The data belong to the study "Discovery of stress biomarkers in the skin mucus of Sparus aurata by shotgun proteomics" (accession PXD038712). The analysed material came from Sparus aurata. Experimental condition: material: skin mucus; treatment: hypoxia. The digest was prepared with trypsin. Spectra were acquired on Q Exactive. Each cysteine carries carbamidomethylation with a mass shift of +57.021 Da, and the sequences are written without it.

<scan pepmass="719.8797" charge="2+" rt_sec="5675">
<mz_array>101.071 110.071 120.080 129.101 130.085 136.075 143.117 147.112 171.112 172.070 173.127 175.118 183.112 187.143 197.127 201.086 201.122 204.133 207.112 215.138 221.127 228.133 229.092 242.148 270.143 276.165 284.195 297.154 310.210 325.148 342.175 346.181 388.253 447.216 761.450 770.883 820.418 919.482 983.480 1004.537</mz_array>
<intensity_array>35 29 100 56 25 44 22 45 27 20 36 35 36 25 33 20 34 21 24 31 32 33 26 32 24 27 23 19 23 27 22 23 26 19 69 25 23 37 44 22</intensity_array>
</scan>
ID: ISSFDQPYIGAIK (prob. 0.90)
PTMs: none; Chemical formula: C67H103N15O20; Explained intensity: 46%; From protein: Guanine nucleotide-binding protein subunit alpha (LOC115591176, A0A671VHW3); Taxon: Sparus aurata; Residues the ladder does not order: I1-S2, S3-F4, D5-Q6, P7-I9, G10-I12
Explained peaks: 101.071 = imm Q | 120.080 = imm F | 129.101 = y1-18 | 130.085 = y1-17 | 136.075 = imm Y | 147.112 = y1 | 173.127 = a2 | 183.112 = b2-18 | 201.122 = b2 | 242.148 = int(IGA) | 270.143 = b3-18 | 388.253 = y4 | 761.450 = y7 | 1004.537 = y9